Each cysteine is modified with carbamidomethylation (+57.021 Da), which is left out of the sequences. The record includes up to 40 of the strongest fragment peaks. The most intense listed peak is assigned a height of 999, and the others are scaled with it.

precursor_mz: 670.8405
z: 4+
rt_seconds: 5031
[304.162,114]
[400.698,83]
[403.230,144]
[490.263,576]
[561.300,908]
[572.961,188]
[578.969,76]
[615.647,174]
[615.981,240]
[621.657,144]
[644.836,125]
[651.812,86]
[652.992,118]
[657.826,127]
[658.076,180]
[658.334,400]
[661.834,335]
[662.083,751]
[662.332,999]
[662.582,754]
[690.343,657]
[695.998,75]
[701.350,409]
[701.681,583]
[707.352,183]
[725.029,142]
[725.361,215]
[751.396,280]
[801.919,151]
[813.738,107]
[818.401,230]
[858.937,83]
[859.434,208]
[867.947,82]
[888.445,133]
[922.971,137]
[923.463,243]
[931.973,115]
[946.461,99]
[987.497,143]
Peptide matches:
1. QLTAHLQDVNRELTN(+0.98)QQEASVER: 35%
2. QLTAHLQDVN(+0.98)RELTNQQEASVER: 35%
3. Q(+0.98)LTAHLQDVNRELTNQQEASVER: 5%
4. QLTAHLQ(+0.98)DVNRELTNQQEASVER: 5%
Precursor neutral mass: 2679.333 Da
Peak identities, taking the likeliest candidate:
304.162  y2
403.230  y3
490.263  y4
561.300  y5
690.343  y6
818.401  y7
946.461  y8
813.738  y21(3+)
867.947  b15(2+)
578.969  b15(3+)
931.973  b16(2+)
621.657  b16(3+)
707.352  b18(3+)
400.698  y7-H2O(2+)
751.396  b13-NH3(2+)
801.919  b14-NH3(2+)
858.937  b15-H2O(2+)
859.434  b15-NH3(2+)
922.971  b16-H2O(2+)
923.463  b16-NH3(2+)
987.497  b17-NH3(2+)

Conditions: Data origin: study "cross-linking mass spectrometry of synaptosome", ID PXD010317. Taxon: Mus musculus. The sample: run type: fraction series; strain: C57BL/6; material: cerebellum; extract: synaptosome fraction; treatment: DSSO cross-linking; fraction: SCX fraction 18. Proteolysis was carried out with trypsin. Data were collected with CID fragmentation on LTQ Orbitrap Elite.